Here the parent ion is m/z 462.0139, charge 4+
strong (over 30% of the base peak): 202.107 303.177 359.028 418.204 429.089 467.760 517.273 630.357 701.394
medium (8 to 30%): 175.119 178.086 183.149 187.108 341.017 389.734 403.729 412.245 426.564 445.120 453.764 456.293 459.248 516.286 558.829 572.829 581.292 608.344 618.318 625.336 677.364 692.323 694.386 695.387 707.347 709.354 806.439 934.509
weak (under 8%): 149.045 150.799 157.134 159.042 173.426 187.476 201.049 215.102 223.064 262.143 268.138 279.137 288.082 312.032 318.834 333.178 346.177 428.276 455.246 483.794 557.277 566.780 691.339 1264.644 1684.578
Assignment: KVAAGHELQPLAIVDQR - 99%
Mods: none
Chemical formula: C81H137N25O24
Calculated monoisotopic mass: 1844.0268 Da
Matched intensity: 51%
Protein's organism: Mus musculus
Precursor neutral mass: 1844.026 Da
Annotated peaks:
b9++: 467.760
y2: 303.177
y6: 701.394
y4: 517.273
y5: 630.357
y3: 418.204
b12++: 608.344
b10++: 516.286
b9: 934.509
b11++: 572.829
b9-NH3++: 459.248
b8++: 403.729
y1: 175.119
internal VD-CO: 187.108
internal VD: 215.102

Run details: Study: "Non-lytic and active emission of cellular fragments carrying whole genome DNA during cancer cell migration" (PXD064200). organism=Mus musculus. Enzymatic digestion was performed using trypsin. Instrument for these spectra: Orbitrap Fusion.